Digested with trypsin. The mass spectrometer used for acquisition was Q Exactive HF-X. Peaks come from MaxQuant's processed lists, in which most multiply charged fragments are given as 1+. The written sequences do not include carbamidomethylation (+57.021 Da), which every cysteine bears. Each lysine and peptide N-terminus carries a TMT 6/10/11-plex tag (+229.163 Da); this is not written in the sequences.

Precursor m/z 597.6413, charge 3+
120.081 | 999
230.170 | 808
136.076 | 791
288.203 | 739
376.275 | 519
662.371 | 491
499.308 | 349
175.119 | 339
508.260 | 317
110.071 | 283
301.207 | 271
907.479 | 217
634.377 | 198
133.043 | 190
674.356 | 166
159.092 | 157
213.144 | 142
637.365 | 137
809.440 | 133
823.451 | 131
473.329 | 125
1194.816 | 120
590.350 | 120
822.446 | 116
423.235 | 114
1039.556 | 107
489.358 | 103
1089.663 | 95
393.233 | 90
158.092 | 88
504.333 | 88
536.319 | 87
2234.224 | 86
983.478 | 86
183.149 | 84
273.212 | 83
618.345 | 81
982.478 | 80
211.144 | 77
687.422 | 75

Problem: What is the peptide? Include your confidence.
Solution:
#1 APTYFCGQTLTFR (prob. 99%)

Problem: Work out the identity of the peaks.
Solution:
ion	m/z
y1	175.119
y3	423.235
y4	536.319
y5	637.365
y7	822.446
y8	982.478
b1	301.207
b3	499.308
b4	662.371
b5	809.440
y1-17	158.092
a1	273.212
a4	634.377
imm. F	120.081
imm. C(cam)	133.043
imm. Y	136.076
tag ion	230.170
y8+i	983.478

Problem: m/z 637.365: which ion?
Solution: It is y5 at m/z 637.365: the last 5 residues (TLTFR), charge 1+.

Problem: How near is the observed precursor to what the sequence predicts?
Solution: Referenced to the computed m/z of 597.6414, the error is -0.2 ppm.